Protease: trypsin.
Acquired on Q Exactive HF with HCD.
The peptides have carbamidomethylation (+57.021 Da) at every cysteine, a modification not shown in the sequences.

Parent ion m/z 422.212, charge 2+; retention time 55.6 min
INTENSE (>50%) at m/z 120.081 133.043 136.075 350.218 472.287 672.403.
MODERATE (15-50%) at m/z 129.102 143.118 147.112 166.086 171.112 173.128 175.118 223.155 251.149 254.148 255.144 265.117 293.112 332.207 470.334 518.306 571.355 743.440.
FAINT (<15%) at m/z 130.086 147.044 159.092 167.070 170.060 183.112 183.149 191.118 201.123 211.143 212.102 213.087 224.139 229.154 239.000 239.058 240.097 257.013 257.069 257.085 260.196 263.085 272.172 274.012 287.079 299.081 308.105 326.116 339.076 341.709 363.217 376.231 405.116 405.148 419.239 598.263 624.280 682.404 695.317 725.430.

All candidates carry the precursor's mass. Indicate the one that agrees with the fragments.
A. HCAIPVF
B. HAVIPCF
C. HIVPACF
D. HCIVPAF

C; HIVPACF. Matching b and y ions: 1 for A, 3 for B, 6 for C and 1 for D.

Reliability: probable
Ions assigned:
  120.081 Imm-F
  350.218 b3
  133.043 Imm-C(cam)
  166.086 y1
  332.207 b3-H2O
  251.149 b2
  223.155 a2
  518.306 b5
  224.139 b4++
  326.116 y2
  308.105 y2-H2O